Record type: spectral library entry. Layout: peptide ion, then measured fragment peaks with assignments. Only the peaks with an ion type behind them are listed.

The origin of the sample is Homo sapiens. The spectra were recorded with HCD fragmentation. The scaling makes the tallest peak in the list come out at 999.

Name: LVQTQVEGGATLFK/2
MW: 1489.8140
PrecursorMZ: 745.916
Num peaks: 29
101.071 905 immonium Q
120.081 422 immonium F
129.102 258 y1-H2O
130.086 179 y1-NH3
147.112 218 y1
185.164 999 a2
212.102 321 internal QT-H2O
213.159 494 b2
228.133 228 internal VQ
230.113 979 internal QT
294.180 390 y2
341.219 384 b3
358.175 104 internal QTQ
407.265 166 y3
442.267 100 b4
508.313 104 y4
630.831 498 y12-H2O 2+
636.372 84 y6
669.397 78 b6
693.391 658 y7
804.425 205 y8-H2O
822.430 948 y8
921.506 918 y9
1032.526 178 y10-NH3
1049.556 280 y10
1132.603 100 y11-H2O
1150.603 739 y11
1261.629 208 y12-NH3
1278.666 160 y12
How sure: very strong, 99%